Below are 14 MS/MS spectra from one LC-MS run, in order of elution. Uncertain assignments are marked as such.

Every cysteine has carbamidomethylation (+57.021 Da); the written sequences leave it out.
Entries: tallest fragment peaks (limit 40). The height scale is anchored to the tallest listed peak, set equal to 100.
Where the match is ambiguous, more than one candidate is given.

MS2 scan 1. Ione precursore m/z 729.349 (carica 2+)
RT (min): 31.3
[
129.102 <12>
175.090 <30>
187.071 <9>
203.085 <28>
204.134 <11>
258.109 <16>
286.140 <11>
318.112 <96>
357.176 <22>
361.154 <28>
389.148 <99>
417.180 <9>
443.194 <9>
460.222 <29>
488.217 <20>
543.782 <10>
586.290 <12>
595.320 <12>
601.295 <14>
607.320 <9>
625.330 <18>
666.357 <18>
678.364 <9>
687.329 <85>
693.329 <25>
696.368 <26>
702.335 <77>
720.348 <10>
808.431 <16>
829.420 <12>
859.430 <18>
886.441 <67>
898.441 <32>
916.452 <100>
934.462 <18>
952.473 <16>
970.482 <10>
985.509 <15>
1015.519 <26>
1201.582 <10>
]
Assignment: MADAVGYAGQK[Hex]GK (0.35)
Peak identities: 129.102 -> y(1)-H2O, 175.090 -> a(2), 203.085 -> b(2), 204.134 -> y(2), 258.109 -> internal ADA, 286.140 -> internal DAV, 318.112 -> b(3), 357.176 -> internal ADAV, 361.154 -> a(4), 389.148 -> b(4), 460.222 -> a(5), 488.217 -> b(5), 720.348 -> precursor-H2O++, 970.482 -> y(8)

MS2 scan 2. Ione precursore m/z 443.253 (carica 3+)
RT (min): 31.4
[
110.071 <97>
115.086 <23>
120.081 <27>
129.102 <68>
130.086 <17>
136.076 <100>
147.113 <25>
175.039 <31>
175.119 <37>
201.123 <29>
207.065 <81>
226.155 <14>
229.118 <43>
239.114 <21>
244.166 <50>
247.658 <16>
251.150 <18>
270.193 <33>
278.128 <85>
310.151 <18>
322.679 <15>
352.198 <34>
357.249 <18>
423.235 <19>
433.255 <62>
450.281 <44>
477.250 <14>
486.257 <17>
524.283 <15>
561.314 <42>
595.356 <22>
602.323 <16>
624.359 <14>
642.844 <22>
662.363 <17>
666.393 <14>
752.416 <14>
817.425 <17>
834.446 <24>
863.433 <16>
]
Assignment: RIYQTATHLPK (0.99)
Termini: one end was not made by the enzyme
Order taken from the database: R1-I2
Peak identities: 110.071 -> imm H, 129.102 -> y(1)-H2O, 130.086 -> y(1)-NH3, 136.076 -> imm Y, 147.113 -> y(1), 226.155 -> y(2)-H2O, 239.114 -> internal TH, 244.166 -> y(2), 247.658 -> y(4)++, 251.150 -> internal HL, 270.193 -> b(2), 310.151 -> internal ATH, 322.679 -> b(5)-H2O++, 352.198 -> internal THL, 357.249 -> y(3), 423.235 -> internal ATHL, 433.255 -> b(3), 477.250 -> b(8)-H2O++, 486.257 -> b(8)++, 561.314 -> b(4), 595.356 -> y(5), 662.363 -> b(5), 666.393 -> y(6), 817.425 -> b(7)-NH3, 834.446 -> b(7)

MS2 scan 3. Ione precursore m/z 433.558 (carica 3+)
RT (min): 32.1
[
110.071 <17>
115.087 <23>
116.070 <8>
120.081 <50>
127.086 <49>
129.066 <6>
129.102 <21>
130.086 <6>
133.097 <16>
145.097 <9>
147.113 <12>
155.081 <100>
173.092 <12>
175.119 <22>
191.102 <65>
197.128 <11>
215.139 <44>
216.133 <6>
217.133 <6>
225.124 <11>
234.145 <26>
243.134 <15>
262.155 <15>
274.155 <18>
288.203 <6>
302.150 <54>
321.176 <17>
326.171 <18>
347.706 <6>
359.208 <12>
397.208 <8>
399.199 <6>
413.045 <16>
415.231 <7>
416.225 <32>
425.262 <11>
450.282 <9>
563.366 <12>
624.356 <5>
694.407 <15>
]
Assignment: no peptide assigned

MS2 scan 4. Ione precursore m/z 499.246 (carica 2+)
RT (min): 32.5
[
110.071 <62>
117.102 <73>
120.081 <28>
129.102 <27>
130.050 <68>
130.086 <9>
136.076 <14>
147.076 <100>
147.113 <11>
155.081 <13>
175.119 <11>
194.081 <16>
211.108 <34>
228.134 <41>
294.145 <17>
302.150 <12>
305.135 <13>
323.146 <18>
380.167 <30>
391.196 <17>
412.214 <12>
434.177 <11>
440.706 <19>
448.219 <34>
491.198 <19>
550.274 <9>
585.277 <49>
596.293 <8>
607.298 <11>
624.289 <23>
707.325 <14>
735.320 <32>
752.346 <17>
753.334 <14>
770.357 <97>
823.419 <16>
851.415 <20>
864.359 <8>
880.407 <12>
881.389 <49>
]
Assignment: VQGQHGPFQ (0.99)
Termini: one end was not made by the enzyme
Order taken from the database: V1-Q2, G3-Q4
Peak identities: 110.071 -> imm H, 120.081 -> imm F, 130.050 -> y(1)-NH3, 147.076 -> y(1), 155.081 -> internal GP, 211.108 -> b(2)-NH3, 228.134 -> b(2), 294.145 -> y(2), 302.150 -> internal GPF, 323.146 -> internal GQH, 380.167 -> internal GQHG, 391.196 -> y(3), 448.219 -> y(4), 550.274 -> b(5), 585.277 -> y(5), 607.298 -> b(6), 753.334 -> y(7)-NH3, 770.357 -> y(7), 823.419 -> a(8), 851.415 -> b(8), 881.389 -> y(8)-NH3

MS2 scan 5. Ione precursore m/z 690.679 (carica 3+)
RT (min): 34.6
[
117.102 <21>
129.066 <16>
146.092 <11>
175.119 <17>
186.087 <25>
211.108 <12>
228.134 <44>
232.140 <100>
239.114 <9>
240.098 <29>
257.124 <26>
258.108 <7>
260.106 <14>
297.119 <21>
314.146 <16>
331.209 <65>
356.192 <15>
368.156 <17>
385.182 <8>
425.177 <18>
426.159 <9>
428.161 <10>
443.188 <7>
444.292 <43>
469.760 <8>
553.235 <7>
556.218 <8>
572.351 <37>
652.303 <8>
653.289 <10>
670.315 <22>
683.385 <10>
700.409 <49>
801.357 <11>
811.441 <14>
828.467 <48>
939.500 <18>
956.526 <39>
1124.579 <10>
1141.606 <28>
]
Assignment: VQQQGQ[Deamidated]MQGQQQQQIVGR (0.50) / VQQQ[Deamidated]GQMQGQQQQQIVGR (0.45)
These differ only in where the modification sits.
Species: Brassica napus
Peak identities for the first candidate: 175.119 -> y(1), 186.087 -> internal QG, 211.108 -> b(2)-NH3, 228.134 -> b(2), 232.140 -> y(2), 257.124 -> internal QQ, 260.106 -> internal MQ, 314.146 -> internal QQG, 331.209 -> y(3), 356.192 -> b(3), 385.182 -> internal QQQ, 443.188 -> internal QQGQ[Deamidated], 444.292 -> y(4), 572.351 -> y(5), 652.303 -> b(6)-H2O, 653.289 -> b(6)-NH3, 670.315 -> b(6), 683.385 -> y(6)-NH3, 700.409 -> y(6), 801.357 -> b(7), 811.441 -> y(7)-NH3, 828.467 -> y(7), 939.500 -> y(8)-NH3, 956.526 -> y(8), 1124.579 -> y(10)-NH3, 1141.606 -> y(10)

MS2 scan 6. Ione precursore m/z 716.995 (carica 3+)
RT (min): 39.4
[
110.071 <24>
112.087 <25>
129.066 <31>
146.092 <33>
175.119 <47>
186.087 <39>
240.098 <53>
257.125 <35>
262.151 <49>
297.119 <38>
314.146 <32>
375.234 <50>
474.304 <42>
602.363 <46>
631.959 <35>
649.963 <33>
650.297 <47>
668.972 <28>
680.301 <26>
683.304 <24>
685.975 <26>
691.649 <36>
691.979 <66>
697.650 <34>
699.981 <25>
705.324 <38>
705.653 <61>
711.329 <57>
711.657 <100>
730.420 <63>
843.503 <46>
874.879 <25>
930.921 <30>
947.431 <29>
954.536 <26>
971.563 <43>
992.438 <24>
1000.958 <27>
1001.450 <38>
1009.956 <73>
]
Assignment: QQQGQQM[Oxidation]Q[Deamidated]GQ[Deamidated]QMQQVISR (0.15) / QQQGQQM[Oxidation]QGQ[Deamidated]Q[Deamidated]MQQVISR (0.10) / QQQGQQM[Oxidation]Q[Deamidated]GQQ[Deamidated]MQQVISR (0.10) / QQQGQQ[Deamidated]M[Oxidation]QGQ[Deamidated]QMQQVISR (0.05)
These differ only in where the modification sits.
Peak identities for the first candidate: 112.087 -> imm R-NH3, 175.119 -> y(1), 240.098 -> b(2)-NH3, 257.125 -> b(2), 262.151 -> y(2), 314.146 -> internal QQG, 375.234 -> y(3), 474.304 -> y(4), 602.363 -> y(5), 711.329 -> precursor-NH3+++, 711.657 -> precursor-NH3+++ isotope, 730.420 -> y(6)

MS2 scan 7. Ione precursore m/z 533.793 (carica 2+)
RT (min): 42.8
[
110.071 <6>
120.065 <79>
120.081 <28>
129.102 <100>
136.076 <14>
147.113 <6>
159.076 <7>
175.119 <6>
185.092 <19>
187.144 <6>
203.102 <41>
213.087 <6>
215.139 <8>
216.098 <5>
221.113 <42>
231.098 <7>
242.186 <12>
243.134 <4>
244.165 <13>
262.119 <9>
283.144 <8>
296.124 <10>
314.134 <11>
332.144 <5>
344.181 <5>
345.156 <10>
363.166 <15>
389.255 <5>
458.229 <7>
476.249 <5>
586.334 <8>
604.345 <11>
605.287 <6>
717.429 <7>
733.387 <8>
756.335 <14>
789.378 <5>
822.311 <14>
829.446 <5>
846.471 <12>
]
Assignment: IKFNTLETT (0.99)
Termini: one end was not made by the enzyme
Order taken from the database: I1-K2, N4-T5
Peak identities: 120.065 -> y(1), 120.081 -> imm F, 187.144 -> internal TL-CO, 203.102 -> y(2)-H2O, 213.087 -> internal ET-H2O, 215.139 -> internal TL, 216.098 -> internal NT, 221.113 -> y(2), 231.098 -> internal ET, 242.186 -> b(2), 243.134 -> internal LE, 262.119 -> internal FN, 332.144 -> y(3)-H2O, 344.181 -> internal TLE, 345.156 -> internal FNT-H2O, 363.166 -> internal FNT, 389.255 -> b(3), 476.249 -> internal FNTL, 586.334 -> b(5)-H2O, 604.345 -> b(5), 717.429 -> b(6), 829.446 -> b(7)-NH3, 846.471 -> b(7)

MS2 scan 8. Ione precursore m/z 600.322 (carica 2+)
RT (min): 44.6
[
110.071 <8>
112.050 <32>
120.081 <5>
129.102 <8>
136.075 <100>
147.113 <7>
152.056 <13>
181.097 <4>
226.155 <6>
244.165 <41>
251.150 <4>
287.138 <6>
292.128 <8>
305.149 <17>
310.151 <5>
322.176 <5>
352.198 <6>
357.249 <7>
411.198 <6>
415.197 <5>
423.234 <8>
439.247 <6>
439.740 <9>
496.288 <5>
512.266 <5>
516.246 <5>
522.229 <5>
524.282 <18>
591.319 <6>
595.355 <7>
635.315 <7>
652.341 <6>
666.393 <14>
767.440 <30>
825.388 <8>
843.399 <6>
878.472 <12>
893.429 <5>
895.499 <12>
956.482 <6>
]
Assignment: unassigned

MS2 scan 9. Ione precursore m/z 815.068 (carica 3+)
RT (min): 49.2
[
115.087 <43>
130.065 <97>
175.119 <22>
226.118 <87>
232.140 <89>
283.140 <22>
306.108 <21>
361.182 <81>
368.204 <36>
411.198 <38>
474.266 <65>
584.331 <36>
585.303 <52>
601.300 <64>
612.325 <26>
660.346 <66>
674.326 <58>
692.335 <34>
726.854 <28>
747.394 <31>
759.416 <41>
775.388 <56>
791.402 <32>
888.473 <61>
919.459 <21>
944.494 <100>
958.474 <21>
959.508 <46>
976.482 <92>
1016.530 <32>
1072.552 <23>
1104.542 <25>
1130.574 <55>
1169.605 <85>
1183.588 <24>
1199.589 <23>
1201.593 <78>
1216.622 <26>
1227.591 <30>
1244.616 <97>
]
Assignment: NPRPFYLAGNNPQGQEWIEGR (0.75)
Peak identities: 175.119 -> y(1), 226.118 -> internal PQ, 232.140 -> y(2), 283.140 -> internal PQG, 361.182 -> y(3), 368.204 -> b(3), 411.198 -> internal PQGQ, 474.266 -> y(4), 584.331 -> a(5), 612.325 -> b(5), 660.346 -> y(5), 726.854 -> b(13)-NH3++, 747.394 -> a(6), 775.388 -> b(6), 888.473 -> b(7), 959.508 -> b(8), 1016.530 -> b(9), 1130.574 -> b(10), 1199.589 -> y(10), 1216.622 -> a(11), 1227.591 -> b(11)-NH3, 1244.616 -> b(11)

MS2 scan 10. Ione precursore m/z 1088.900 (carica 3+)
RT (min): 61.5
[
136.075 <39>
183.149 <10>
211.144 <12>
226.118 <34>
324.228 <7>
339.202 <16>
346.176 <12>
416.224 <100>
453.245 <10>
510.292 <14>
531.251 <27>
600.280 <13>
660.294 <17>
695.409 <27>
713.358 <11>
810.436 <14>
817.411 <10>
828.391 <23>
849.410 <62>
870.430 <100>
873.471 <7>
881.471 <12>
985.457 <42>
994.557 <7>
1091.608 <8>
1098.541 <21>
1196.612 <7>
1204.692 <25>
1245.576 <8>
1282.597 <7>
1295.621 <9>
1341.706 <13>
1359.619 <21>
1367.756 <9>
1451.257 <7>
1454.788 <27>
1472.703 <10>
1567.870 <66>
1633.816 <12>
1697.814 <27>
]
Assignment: VTYPIIADPNKEIIPQLNM[Oxidation]IDPIEN[Deamidated]GPSR (0.99)
Order taken from the database: V1-Y3, P4-D8, P9-E12, P15-Q16, P22-I23, G26-R29
Peak identities: 136.075 -> imm Y, 183.149 -> internal PI-CO, 211.144 -> internal PI, 226.118 -> internal PQ, 324.228 -> internal PII, 339.202 -> internal IPQ, 346.176 -> b(3)-H2O, 416.224 -> y(4), 453.245 -> internal PQLN, 510.292 -> internal PIIAD, 531.251 -> y(5), 600.280 -> internal PQLNM[Oxidation], 660.294 -> y(6), 695.409 -> internal PNKEII, 817.411 -> y(15)-CH4SO++, 849.410 -> y(15)++, 870.430 -> y(8), 873.471 -> b(8), 985.457 -> y(9), 1098.541 -> y(10), 1196.612 -> y(21)++, 1245.576 -> y(11), 1295.621 -> y(12)-CH4SO, 1341.706 -> b(12), 1359.619 -> y(12), 1451.257 -> y(26)++, 1454.788 -> b(13), 1472.703 -> y(13), 1567.870 -> b(14), 1633.816 -> y(15)-CH4SO, 1697.814 -> y(15)

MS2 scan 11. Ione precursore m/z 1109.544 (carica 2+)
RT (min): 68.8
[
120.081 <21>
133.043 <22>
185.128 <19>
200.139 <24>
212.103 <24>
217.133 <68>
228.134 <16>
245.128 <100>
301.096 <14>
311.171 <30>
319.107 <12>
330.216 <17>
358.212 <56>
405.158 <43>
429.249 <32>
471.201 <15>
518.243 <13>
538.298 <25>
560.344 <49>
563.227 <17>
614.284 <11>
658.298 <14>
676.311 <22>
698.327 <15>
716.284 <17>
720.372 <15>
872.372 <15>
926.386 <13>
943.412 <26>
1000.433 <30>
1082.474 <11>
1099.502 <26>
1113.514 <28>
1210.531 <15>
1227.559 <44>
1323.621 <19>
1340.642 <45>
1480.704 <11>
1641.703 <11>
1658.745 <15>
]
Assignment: NLPNVCNMK[Formyl]QIGTCPFIAI (0.90)
Order taken from the database: N1-L2, P3-V5, N7-M8, G12-T13, P15-I19
Peak identities: 120.081 -> imm F, 133.043 -> imm C(cam), 185.128 -> y(2)-H2O, 200.139 -> a(2), 212.103 -> internal PN, 217.133 -> internal PF-CO, 228.134 -> b(2), 245.128 -> internal PF, 301.096 -> internal GTC-H2O, 311.171 -> internal PNV, 319.107 -> internal GTC, 358.212 -> internal PFI, 405.158 -> internal CPF, 429.249 -> internal PFIA, 471.201 -> internal PNVC, 518.243 -> internal CPFI, 538.298 -> b(5), 560.344 -> y(5), 614.284 -> b(10)++, 698.327 -> b(6), 716.284 -> internal PNVCNM, 720.372 -> y(6), 926.386 -> b(8)-NH3, 943.412 -> b(8), 1082.474 -> b(9)-NH3, 1099.502 -> b(9), 1210.531 -> b(10)-NH3, 1227.559 -> b(10), 1323.621 -> b(11)-NH3, 1340.642 -> b(11), 1480.704 -> b(13)-H2O, 1641.703 -> b(14)-NH3, 1658.745 -> b(14)

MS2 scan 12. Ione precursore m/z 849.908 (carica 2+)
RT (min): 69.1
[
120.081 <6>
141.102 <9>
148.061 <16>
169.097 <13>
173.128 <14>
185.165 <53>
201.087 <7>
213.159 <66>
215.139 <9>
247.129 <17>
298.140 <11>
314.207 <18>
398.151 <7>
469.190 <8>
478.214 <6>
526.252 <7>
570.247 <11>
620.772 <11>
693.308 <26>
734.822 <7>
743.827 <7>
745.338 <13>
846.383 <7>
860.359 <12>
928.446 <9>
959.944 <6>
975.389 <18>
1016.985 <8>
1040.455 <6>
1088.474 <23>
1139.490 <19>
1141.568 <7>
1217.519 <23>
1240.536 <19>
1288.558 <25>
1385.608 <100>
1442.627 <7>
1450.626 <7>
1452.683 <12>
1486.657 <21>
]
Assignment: VLTPAEIDDYLAEVE with a sodium ion in place of a proton (+21.982 Da); the site is not settled (0.90)
Peak identities: 141.102 -> internal PA-CO, 148.061 -> y(1), 169.097 -> internal PA, 185.165 -> a(2), 201.087 -> internal AE, 213.159 -> b(2), 215.139 -> internal LT, 247.129 -> y(2), 298.140 -> internal PAE, 314.207 -> b(3), 398.151 -> y(3), 469.190 -> y(4), 526.252 -> internal PAEID, 745.338 -> y(6), 860.359 -> y(7), 975.389 -> y(8), 1088.474 -> y(9), 1217.519 -> y(10), 1288.558 -> y(11), 1385.608 -> y(12), 1452.683 -> b(13), 1486.657 -> y(13)

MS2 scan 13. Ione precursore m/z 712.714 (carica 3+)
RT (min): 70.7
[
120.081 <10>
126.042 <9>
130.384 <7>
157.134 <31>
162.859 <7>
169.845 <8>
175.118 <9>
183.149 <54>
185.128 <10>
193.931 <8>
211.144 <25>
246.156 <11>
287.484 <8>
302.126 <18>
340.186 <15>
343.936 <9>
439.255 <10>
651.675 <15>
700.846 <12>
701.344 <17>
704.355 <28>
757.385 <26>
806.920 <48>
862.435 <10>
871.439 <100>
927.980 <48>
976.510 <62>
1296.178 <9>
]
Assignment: ALPLEVITNAFQISLEEAR, carrying a sodium ion in place of a proton (+21.982 Da) at an undetermined site (0.20) / ALPLEVLTNAFQISLEEAR, carrying a sodium ion in place of a proton (+21.982 Da) at an undetermined site (0.20)
Mass alone cannot separate the I and L versions.
Peak identities for the first candidate: 120.081 -> imm F, 157.134 -> a(2), 175.118 -> y(1), 183.149 -> internal LP-CO, 185.128 -> b(2), 211.144 -> internal LP, 246.156 -> y(2), 340.186 -> internal PLE, 439.255 -> internal PLEV, 700.846 -> y(12)++, 701.344 -> y(12)++ isotope, 757.385 -> y(13)++, 806.920 -> y(14)++, 862.435 -> y(15)-H2O++, 871.439 -> y(15)++, 927.980 -> y(16)++, 976.510 -> y(17)++

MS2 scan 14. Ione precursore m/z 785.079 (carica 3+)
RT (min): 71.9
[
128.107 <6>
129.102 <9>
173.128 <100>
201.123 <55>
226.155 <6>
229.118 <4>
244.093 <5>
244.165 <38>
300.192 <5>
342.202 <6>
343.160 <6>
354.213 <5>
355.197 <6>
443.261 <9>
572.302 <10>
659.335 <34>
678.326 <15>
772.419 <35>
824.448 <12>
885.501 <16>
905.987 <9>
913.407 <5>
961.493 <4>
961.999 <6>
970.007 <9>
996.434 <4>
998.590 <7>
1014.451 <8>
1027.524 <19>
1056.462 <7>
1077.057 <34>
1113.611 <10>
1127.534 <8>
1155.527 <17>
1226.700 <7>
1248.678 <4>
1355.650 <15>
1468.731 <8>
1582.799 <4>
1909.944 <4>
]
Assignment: none found

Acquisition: Conditions of this sample: organism: Brassica napus; material: rapeseed protein isolate; extract: alkaline extraction, acid precipitation, soluble at pH 7.2, ultrafiltration 3 kDa. Digest: trypsin. Data were collected with HCD fragmentation on Orbitrap Exploris 480.